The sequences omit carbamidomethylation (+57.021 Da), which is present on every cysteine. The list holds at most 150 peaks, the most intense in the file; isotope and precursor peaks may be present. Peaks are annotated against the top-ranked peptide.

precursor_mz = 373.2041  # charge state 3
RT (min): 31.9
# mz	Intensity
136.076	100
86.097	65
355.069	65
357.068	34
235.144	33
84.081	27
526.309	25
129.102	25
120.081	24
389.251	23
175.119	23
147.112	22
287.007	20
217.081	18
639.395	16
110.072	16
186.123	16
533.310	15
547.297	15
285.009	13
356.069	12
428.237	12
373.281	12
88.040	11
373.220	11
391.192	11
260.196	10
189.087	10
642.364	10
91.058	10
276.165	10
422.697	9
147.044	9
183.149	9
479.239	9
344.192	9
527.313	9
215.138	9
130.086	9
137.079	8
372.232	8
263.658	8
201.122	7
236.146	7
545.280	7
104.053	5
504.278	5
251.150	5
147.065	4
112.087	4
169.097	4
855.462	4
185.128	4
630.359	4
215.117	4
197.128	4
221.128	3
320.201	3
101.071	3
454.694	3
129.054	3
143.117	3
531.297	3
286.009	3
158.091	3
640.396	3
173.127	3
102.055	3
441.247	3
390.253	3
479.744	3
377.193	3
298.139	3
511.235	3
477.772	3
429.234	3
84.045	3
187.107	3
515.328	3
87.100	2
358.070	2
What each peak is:
ion	m/z
Y immonium	136.08
L/I immonium	86.10
a2	235.14
y4	526.31
y3	389.25
y1	175.12
internal-SE	217.08
y5	639.40
H immonium	110.07
y3-H2O 2+	186.12
y7 2+	428.24
internal-SE-CO	189.09
y2	276.17
y4 iso1	527.31
internal-LT	215.14
Y immonium iso1	137.08
y4 2+	263.66
a2 iso1	236.15
internal-LH	251.15
R-NH3 immonium	112.09
internal-VS-H2O	169.10
y7	855.46
internal-LT-H2O	197.13
y5 2+	320.20
y1-NH3	158.09
y5 iso1	640.40
E immonium	102.06
y3 iso1	390.25
y8 2+	477.77
internal-VSEL	429.23
E-H2O immonium	84.05
internal-VS	187.11
L/I immonium iso1	87.10
Candidate sequences:
#1 YVSELHLTR: 99%
Modified residues: none
Formula: C50H80N14O15
Mass error: -2.0 ppm
Intensity explained: 48%
Backbone bonds with an ion: 7 of 8
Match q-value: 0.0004
Organism: Homo sapiens
Precursor neutral mass: 1116.590 Da
Order not shown by the fragments: S3-E4

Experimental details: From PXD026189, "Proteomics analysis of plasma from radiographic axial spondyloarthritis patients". Origin (species): Homo sapiens. Plasma depleted of six abundant proteins (Hu6 affinity cartridge), short SDS-PAGE migration, single band excised, trypsin digestion, label-free LC-MS/MS on Q Exactive HF. The sample: material: depleted plasma; treatment: adalimumab; clinical group: axial spondyloarthritis, responder. Protein digestion was performed with trypsin. Recorded on Q Exactive HF.